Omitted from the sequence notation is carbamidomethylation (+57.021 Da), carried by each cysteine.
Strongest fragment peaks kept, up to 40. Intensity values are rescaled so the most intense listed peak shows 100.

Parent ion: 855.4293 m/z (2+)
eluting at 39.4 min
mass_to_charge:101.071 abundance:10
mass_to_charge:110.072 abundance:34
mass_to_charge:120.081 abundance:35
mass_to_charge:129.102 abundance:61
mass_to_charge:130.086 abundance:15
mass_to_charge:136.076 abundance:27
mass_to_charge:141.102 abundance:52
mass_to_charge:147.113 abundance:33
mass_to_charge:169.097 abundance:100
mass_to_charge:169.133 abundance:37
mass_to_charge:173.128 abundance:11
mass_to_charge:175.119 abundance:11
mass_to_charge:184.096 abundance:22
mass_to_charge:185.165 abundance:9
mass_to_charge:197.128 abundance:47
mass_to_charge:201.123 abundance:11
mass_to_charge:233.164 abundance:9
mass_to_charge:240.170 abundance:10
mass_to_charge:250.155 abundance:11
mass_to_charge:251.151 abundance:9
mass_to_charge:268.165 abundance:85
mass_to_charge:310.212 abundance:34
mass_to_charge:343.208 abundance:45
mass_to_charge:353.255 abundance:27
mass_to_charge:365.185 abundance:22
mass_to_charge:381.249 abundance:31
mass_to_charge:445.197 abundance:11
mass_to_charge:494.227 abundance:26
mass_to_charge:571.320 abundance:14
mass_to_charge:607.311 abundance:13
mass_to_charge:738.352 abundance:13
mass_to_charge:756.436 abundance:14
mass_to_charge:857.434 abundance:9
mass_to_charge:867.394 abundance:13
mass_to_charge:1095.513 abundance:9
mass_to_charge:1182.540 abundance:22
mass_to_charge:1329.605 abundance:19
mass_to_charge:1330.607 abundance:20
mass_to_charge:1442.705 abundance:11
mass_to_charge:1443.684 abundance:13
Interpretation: APVLFSK[+100.0160]EMIESMK
Certainty: 0.99
Mass error: +1.4 ppm; Share of listed intensity explained: 73%; Source protein: NAD(P) transhydrogenase, mitochondrial (Nnt, Q61941); Order taken from the database: A1-P2, S12-M13
Ions assigned:
147.113: y1
365.185: y3
494.227: y4
607.311: y5
738.352: y6
867.394: y7
1095.513: y8
1182.540: y9
1329.605: y10
169.097: b2
268.165: b3
381.249: b4
129.102: y1-H2O
130.086: y1-NH3
250.155: b3-H2O
141.102: a2
240.170: a3
353.255: a4
169.133: int(PV-CO)
197.128: int(PV)
310.212: int(PVL)
120.081: Imm-F
1330.607: y10 iso1

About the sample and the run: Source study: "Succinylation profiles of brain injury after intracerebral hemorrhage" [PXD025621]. Sample species: Mus musculus. Conditions of this sample: strain: C57BL/6; material: brain tissue; treatment: sham (saline injection); time: 3 days after surgery; extract: succinyllysine-enriched peptides. The digest was prepared with trypsin. Fragmentation was carried out by HCD, with Q Exactive HF as the instrument.